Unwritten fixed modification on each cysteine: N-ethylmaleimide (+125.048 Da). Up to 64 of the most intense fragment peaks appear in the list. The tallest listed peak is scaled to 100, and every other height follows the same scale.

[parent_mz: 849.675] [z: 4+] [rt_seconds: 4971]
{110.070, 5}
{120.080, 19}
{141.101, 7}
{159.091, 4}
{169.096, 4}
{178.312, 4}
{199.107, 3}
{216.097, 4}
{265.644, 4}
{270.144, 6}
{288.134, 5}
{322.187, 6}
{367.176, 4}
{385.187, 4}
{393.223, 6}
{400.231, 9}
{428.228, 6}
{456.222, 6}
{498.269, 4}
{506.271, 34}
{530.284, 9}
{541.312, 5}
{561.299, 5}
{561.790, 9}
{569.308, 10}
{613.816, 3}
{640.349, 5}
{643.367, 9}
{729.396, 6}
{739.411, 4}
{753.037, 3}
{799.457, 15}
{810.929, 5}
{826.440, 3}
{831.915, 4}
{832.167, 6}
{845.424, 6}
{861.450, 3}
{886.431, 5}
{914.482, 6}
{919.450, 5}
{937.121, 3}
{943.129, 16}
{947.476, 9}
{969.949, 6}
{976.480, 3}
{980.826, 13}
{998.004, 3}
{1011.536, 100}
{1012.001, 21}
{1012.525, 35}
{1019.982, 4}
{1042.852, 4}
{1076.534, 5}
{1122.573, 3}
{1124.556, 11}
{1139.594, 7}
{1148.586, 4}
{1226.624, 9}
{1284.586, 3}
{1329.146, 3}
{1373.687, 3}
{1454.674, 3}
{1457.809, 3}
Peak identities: 1011.536 (b10); 506.271 (y9++); 1012.001 (b19++); 120.080 (immonium F); 943.129 (y26+++); 799.457 (y7); 980.826 (y27+++); 1124.556 (y20++); 569.308 (b5); 643.367 (y5); 947.476 (b18++); 400.231 (y7++); 530.284 (y4); 561.790 (y10-NH3++); 1226.624 (y11); 141.101 (a2); 1139.594 (y10); 914.482 (y8); 393.223 (y3); 845.424 (precursor-NH3++++); 270.144 (b3); 428.228 (a4); 456.222 (b4); 729.396 (b14++); 832.167 (y30++++ isotope); 969.949 (y17++); 322.187 (y2); 886.431 (y24+++); 919.450 (y25+++); 541.312 (a5); 288.134 (internal TW); 640.349 (b6); 561.299 (y10-H2O++); 1076.534 (y29+++); 810.929 (b15++); 110.070 (immonium H); 385.187 (internal PTW); 1148.586 (b11); 498.269 (internal PTWL); 169.096 (b2); 739.411 (b7); 831.915 (y30++++); 216.097 (internal SQ); 159.091 (immonium W); 367.176 (internal PTW-H2O); 1042.852 (y28+++); 265.644 (y4++); 861.450 (b16++); 1329.146 (y24++); 613.816 (y11++); 826.440 (b8); 199.107 (internal PT); 1122.573 (y10-NH3); 1373.687 (y12)
Candidate: APTWLAVSGQHPIVYTGDEFSQPDGVLHAFR (prob. 99%)
Monoisotopic mass: 3394.6735 Da; Explained intensity: 88%; Organism: Rhodotorula toruloides; Precursor neutral mass: 3394.671 Da

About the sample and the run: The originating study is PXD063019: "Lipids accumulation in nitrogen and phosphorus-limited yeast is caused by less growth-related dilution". The study covers Yarrowia lipolytica and Rhodotorula toruloides. Conditions of this sample: strain: IFO0880; material: cells; method: label-free data-dependent acquisition, Orbitrap Fusion Lumos. Protease used: trypsin. Fragmentation mode: HCD.